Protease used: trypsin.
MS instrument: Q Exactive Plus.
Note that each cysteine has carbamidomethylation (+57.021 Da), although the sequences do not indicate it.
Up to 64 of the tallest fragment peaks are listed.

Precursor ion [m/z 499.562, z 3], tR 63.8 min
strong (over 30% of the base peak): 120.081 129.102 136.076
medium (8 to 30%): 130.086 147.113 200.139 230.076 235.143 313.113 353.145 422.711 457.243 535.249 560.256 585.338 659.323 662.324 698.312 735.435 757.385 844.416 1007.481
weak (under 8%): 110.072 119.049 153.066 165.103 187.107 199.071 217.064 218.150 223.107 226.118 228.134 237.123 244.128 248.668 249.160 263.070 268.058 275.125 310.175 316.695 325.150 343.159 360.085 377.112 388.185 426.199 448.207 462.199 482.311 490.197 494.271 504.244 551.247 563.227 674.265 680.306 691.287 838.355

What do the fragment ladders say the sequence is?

The neutral mass of the precursor (m/z 499.562, 3+) is 1495.664 Da.

We read the y series from the C-terminus, starting from water plus a proton (19.018):
y1 147.113: +128.095 = K
y2 310.175: +163.062 = Y
y3 457.243: +147.068 = F
y4 585.338: +128.095 = K
y6 757.385: +172.047 = tentatively D + G, order unknown
y7 844.416: +87.031 = S
y8 1007.481: +163.065 = Y
From: last y ion; to: whole peptide (MH+); difference: 489.19 = an unassigned stretch

b ladder (N-terminus first), start = proton (1.007):
b2 263.070: +262.063 = tentatively D + M(+15.99), or M + M, order unknown
b3 377.112: +114.042 = N
b4 490.197: +113.085 = L/I

From these steps alone: <gap 262.063>NLYS<gap 172.047>KFYK. Any L could be I.

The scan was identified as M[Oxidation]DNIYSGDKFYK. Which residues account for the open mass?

M[Oxidation]D weighs 262.062, for the gap of 262.063.
GD weighs 172.048, for the gap of 172.047.
Its calculated mass is 1495.665 Da, and the precursor gives 1495.664.

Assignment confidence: almost certain, 99%
Assignments: Imm-Y (136.076) | Imm-F (120.081) | y1-H2O (129.102) | y7 (844.416) | y1 (147.113) | y1-NH3 (130.086) | y8 (1007.481) | int DN (230.076) | b3-CH4SO (313.113) | y6 (757.385) | y3 (457.243) | int NI-CO (200.139) | y4 (585.338) | y7++ (422.711) | b4-CH4SO (426.199) | y2 (310.175) | b2-CH4SO (199.071) | b2 (263.070) | b3-NH3 (360.085) | b4 (490.197) | a4 (462.199) | int NI (228.134) | y8++ (504.244) | int DK (244.128) | b3 (377.112) | int SGDK (388.185) | int DNI (343.159)